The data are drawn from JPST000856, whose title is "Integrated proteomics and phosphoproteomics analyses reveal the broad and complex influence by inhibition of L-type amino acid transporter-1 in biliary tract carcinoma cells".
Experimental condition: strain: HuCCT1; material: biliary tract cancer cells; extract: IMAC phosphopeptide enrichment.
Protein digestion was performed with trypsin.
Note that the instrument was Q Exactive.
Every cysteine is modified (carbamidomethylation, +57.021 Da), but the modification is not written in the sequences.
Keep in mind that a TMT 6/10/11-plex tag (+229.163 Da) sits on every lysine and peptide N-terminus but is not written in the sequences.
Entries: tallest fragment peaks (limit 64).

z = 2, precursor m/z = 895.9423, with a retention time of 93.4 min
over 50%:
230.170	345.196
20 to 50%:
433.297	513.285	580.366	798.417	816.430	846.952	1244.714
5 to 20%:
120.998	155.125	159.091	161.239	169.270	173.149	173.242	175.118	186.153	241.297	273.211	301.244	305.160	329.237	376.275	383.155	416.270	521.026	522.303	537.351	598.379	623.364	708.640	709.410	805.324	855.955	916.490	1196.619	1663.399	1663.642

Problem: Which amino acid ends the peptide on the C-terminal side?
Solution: Lysine, written K.

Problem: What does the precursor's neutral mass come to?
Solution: Mass (neutral) 1789.870 Da, computed as (m/z − 1.00728) × 2.

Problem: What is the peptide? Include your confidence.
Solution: DVS(ph)LGDWEFGK (99%)

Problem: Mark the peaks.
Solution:
imm W	159.091
whole tag	230.170
b1	345.196
y1	376.275
a2	416.270
y2	433.297
b3-H3PO4	513.285
y3	580.366
y4	709.410
b6-H3PO4	798.417
p-H3PO4^2	846.952